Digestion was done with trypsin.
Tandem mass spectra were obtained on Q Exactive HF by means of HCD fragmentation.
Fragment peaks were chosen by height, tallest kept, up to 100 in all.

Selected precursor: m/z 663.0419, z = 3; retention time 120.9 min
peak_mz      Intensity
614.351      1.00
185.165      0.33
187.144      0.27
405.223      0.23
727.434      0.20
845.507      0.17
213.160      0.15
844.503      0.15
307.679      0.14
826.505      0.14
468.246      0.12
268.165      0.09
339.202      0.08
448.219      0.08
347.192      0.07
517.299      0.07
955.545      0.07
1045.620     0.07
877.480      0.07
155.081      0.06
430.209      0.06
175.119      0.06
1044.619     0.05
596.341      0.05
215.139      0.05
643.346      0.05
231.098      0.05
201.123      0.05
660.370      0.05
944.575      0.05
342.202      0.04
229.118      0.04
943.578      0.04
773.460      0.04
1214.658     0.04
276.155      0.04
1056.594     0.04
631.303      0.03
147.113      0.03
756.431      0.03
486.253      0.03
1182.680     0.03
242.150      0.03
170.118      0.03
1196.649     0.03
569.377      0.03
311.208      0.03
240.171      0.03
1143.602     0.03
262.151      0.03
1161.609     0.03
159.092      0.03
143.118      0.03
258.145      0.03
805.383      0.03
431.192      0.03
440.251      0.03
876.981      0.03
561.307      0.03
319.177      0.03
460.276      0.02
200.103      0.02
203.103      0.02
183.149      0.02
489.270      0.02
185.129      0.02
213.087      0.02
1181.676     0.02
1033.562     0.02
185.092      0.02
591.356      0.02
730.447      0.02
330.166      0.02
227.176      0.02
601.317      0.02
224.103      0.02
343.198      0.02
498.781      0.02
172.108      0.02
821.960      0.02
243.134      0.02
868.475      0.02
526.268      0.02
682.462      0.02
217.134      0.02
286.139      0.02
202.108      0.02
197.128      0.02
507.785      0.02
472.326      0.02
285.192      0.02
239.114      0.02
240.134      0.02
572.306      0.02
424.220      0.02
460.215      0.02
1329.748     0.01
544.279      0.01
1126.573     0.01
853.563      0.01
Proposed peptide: LVEFK[+43.0058]IGTTEVIPGLAEK - 0.90
Modified residues: carbamylation on K5
Molecular formula: C91H151N21O28
Monoisotopic mass: 1986.1037 Da
Error: +0.1 ppm
Share of listed intensity explained: 63%
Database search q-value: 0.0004
Residues whose order the peaks leave open: L1-V2, G7-T8
Peak annotations:
  147.113 y1
  155.081 internal PG
  185.092 internal TT-H2O
  185.129 internal LA
  185.165 a2
  201.123 internal VE-CO
  203.103 internal TT
  213.087 internal TE-H2O
  213.160 b2
  229.118 internal VE
  231.098 internal TE
  242.150 internal GLA
  258.145 y2-H2O
  268.165 internal IPG
  276.155 y2
  285.192 internal K[+43.0058]I
  307.679 y6 2+
  319.177 internal FK[+43.0058]
  330.166 y3-NH3
  339.202 internal PGLA
  342.202 b3
  347.192 y3
  430.209 internal EFK[+43.0058]-H2O
  448.219 internal EFK[+43.0058]
  460.276 y4
  468.246 internal PGLAE
  489.270 b4
  507.785 b9-H2O 2+
  517.299 y5
  561.307 internal EFK[+43.0058]I
  572.306 b10-H2O 2+
  596.341 y6-H2O
  614.351 y6
  643.346 b5-NH3
  660.370 b5
  727.434 y7
  756.431 b6-NH3
  773.460 b6
  826.505 y8
  955.545 y9
  1056.594 y10
  1143.602 b10-H2O
  1161.609 b10
  1196.649 y12-H2O
  1214.658 y12